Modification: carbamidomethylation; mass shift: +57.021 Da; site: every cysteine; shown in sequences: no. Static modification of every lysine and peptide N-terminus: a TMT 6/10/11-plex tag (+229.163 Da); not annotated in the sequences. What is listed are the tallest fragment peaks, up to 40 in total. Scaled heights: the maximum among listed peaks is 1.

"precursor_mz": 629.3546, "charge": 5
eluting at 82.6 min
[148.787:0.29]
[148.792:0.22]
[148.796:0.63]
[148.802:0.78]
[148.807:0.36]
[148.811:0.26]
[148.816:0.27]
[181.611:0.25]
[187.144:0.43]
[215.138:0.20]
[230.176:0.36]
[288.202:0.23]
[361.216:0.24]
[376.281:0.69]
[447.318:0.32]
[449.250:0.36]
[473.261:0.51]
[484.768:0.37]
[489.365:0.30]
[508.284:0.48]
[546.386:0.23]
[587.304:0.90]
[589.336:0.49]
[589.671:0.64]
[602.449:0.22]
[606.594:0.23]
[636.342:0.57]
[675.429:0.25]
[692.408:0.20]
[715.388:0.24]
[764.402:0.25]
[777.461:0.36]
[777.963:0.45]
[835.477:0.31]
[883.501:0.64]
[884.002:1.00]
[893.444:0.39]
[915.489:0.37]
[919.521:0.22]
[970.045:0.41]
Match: MFQQEVTITAPNGLHTRPAAQFVK (probable, 90%)
Modified residues: only the fixed ones
Chemical formula: C136[13C]8H230N36[15N]2O38S
Calculated monoisotopic mass: 3141.7163 Da
Mass error: +6.5 ppm
Share of listed intensity explained: 23%
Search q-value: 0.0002
Protein's organism: Escherichia coli
Precursor neutral mass: 3141.737 Da
Fragment ions: b1+ at 361.216, y1+ at 376.281, b2+ at 508.284, b3+ at 636.342, y10++ at 692.408, b4+ at 764.402, y12++ at 777.461, y12++ 13C at 777.963, b5+ at 893.444

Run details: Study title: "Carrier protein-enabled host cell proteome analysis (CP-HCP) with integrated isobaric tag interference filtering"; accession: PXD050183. Origin (species): Escherichia coli. Experimental condition: strain: DH5-alpha; material: cell lysate digest; medium: LB broth. Proteolysis: trypsin. How were the spectra acquired? On Orbitrap Fusion, using HCD.